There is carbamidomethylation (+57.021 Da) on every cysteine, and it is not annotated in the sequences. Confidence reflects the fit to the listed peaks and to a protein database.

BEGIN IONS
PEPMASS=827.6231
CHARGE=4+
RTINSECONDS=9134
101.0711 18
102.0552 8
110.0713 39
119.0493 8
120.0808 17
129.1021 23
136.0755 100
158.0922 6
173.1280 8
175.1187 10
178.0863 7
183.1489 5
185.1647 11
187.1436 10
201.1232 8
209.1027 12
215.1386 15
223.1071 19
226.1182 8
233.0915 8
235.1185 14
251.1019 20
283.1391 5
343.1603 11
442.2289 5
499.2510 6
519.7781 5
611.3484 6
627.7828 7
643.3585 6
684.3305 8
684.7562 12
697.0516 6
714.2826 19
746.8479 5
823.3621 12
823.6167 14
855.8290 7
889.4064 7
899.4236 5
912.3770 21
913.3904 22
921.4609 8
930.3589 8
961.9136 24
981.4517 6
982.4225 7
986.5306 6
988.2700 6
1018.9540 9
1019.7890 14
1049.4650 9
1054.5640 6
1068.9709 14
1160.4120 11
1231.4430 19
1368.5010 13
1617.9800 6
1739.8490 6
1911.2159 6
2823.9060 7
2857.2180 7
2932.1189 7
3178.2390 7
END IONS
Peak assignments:
Imm-Q	101.0711
Imm-E	102.0552
Imm-H	110.0713
Imm-Y	136.0755
y(1)-NH3	158.0922
internal-SI-CO	173.1280
y(1)	175.1187
internal-TL-CO	187.1436
internal-SI	201.1232
internal-HA	209.1027
internal-TL	215.1386
a(2)	223.1071
b(2)-H2O	233.0915
b(2)	251.1019
internal-IND	343.1603
internal-VIND	442.2289
b(11)-H2O++	627.7828
b(12)-H2O++	684.3305
y(11)++	684.7562
y(5)	714.2826
p-NH3++++	823.3621
p-NH3++++ isotope	823.6167
y(14)++	855.8290
y(23)+++	889.4064
y(15)++	912.3770
y(7)	930.3589
y(16)++	961.9136
y(26)+++	1019.7890
y(18)++	1068.9709
y(9)	1160.4120
y(10)	1231.4430
y(11)	1368.5010
Matches:
1) YSIYDKGDTQTLVINDLHADDTDEYSCR (very likely)
Mods: only the fixed ones
Chemical formula: C140H211N37O54S
Precursor error: +0.3 ppm
Matched intensity: 66%
From protein: non-specific serine/threonine protein kinase (bma-unc-22, A0A0K0JSP5)
Protein positions: 5575-5602
Species: Brugia malayi
Measured neutral mass: 3306.463 Da
Order taken from the database: Y1-S2, I3-D5, K6-Q10, T11-L12, N15-L17, T22-D23, E24-C27

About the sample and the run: Species: Brugia malayi. Conditions of this sample: material: whole worms; time: adult male; treatment: PNGase F deglycosylation in 18O water; extract: total tryptic peptides (no enrichment). Protein digestion was performed with trypsin. Instrument | Q Exactive.